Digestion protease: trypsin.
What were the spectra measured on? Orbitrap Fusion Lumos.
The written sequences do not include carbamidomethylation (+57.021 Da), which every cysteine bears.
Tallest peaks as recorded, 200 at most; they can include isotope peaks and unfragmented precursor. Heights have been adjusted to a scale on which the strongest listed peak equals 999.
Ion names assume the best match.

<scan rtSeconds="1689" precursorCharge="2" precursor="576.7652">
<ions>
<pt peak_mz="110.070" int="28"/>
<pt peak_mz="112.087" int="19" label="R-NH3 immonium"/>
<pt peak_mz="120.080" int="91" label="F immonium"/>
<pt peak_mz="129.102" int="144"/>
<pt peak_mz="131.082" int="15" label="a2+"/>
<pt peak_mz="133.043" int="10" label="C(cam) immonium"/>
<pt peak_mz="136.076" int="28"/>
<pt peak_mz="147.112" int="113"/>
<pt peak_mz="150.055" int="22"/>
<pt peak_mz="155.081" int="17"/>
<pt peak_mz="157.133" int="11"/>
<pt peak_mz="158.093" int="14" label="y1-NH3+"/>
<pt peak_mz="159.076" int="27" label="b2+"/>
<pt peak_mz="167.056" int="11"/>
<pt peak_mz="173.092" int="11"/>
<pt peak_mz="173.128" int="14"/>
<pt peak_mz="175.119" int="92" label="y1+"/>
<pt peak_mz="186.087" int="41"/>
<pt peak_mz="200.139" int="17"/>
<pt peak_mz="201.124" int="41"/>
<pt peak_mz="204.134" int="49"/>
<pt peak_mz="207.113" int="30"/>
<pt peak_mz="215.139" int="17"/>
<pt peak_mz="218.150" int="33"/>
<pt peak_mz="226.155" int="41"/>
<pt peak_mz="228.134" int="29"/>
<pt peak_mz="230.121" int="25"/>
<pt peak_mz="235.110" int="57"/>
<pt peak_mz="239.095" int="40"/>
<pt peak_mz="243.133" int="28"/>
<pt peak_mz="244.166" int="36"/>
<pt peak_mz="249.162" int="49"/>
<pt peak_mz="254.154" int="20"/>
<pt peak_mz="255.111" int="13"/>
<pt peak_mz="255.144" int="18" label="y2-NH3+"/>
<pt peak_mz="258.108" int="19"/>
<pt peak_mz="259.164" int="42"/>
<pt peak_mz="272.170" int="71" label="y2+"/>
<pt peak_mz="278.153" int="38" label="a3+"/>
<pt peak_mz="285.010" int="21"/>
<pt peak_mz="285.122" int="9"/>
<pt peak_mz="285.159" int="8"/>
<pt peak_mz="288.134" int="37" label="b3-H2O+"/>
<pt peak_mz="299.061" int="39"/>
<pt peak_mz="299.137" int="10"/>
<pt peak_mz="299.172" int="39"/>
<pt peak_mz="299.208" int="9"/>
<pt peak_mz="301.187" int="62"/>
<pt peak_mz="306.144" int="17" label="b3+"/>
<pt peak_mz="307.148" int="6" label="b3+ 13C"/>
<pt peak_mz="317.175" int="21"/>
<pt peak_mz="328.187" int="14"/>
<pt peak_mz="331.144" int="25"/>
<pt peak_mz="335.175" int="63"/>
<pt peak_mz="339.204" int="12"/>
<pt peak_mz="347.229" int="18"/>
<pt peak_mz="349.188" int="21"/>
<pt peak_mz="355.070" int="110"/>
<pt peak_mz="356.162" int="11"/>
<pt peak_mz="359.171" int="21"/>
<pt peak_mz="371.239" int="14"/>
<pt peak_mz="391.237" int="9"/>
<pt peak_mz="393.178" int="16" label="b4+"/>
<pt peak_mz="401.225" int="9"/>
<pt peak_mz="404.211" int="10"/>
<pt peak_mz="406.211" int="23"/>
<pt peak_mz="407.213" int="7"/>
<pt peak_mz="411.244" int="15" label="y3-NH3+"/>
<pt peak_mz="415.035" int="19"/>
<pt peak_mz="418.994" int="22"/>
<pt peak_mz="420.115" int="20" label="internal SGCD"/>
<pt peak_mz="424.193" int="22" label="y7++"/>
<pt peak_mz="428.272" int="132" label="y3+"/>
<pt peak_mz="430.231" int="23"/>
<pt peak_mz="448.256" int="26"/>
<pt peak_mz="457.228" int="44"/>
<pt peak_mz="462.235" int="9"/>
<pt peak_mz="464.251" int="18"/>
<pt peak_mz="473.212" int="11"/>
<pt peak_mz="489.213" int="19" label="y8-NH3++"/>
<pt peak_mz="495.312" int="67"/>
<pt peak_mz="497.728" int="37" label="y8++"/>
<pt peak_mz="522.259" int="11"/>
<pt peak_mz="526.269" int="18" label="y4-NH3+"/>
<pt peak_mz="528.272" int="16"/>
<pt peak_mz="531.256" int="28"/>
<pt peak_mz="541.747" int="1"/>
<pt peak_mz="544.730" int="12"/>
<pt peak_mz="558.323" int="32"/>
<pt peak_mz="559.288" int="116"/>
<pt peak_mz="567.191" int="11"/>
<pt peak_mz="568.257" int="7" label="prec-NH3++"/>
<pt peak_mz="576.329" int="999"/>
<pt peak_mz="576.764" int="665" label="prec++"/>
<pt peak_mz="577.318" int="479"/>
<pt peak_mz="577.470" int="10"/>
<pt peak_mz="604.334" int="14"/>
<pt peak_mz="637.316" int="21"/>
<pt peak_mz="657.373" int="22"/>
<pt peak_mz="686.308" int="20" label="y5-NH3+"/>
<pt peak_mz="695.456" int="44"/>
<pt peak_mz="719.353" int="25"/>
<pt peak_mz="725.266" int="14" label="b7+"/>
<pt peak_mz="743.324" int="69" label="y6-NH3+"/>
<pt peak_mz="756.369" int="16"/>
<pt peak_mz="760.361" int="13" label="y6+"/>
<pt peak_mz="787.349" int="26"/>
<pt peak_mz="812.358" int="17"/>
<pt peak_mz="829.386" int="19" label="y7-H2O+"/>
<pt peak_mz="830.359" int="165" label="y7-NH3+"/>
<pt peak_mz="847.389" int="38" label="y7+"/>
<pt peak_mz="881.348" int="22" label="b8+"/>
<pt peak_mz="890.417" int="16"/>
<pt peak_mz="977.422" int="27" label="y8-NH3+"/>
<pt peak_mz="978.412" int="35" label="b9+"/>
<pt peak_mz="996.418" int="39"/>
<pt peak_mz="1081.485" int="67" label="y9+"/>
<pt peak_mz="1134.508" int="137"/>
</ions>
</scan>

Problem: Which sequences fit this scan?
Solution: ASFSGCDRPR (prob. 0.99)